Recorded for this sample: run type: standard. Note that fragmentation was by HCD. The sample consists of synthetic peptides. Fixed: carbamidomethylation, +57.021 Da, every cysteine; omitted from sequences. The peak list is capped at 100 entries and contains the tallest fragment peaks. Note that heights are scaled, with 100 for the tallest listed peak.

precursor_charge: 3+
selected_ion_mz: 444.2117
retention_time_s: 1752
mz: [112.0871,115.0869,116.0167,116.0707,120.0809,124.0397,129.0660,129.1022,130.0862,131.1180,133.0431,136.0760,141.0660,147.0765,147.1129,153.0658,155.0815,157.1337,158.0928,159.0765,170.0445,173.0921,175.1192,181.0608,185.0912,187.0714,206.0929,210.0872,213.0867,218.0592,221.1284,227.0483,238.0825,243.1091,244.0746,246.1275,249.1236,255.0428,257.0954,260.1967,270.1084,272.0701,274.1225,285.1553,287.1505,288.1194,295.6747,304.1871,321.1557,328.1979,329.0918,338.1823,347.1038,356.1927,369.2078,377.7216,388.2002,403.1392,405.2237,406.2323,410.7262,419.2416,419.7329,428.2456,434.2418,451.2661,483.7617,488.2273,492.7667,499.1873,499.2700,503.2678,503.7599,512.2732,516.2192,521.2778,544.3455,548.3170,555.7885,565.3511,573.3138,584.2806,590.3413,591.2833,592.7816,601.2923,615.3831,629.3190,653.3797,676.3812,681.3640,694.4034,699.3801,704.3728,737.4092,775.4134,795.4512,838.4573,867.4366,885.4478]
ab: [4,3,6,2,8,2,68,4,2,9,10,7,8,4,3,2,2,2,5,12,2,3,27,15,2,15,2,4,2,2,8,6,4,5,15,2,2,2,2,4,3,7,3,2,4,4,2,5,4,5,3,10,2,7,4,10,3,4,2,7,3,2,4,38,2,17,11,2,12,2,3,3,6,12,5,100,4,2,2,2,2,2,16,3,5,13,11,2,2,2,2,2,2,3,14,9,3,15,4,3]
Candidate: ECGETFRLYR [confident, 99%]
Modified residues: only the fixed ones | Chemical formula: C57H87N17O18S | Mass error: -0.2 ppm | Share of listed intensity explained: 58% | Neutral mass: 1329.613 Da | Order not fixed by the main ion series: none
Fragment annotation: imm R-17 = 112.0871, imm F = 120.0809, imm C(cam) = 133.0431, imm Y = 136.0760, y1-17 = 158.0928, internal GE-28 = 159.0765, y1 = 175.1192, internal GE = 187.0714, internal CG = 218.0592, internal TF-28 = 221.1284, internal TF = 249.1236, internal GET-18 = 270.1084, b2-18 = 272.0701, internal GET = 288.1194, y4-17^2 = 295.6747, y4^2 = 304.1871, y2-17 = 321.1557, b3-18 = 329.0918, y2 = 338.1823, b3 = 347.1038, y5-17^2 = 369.2078, y5^2 = 377.7216, internal TFR = 405.2237, y6-18^2 = 419.2416, y6-17^2 = 419.7329, y6^2 = 428.2456, y3-17 = 434.2418, y3 = 451.2661, y7-18^2 = 483.7617, y7^2 = 492.7667, y8-18^2 = 512.2732, y8^2 = 521.2778, y4-17 = 590.3413, y9-17^2 = 592.7816, y9^2 = 601.2923, y5-17 = 737.4092, y6-17 = 838.4573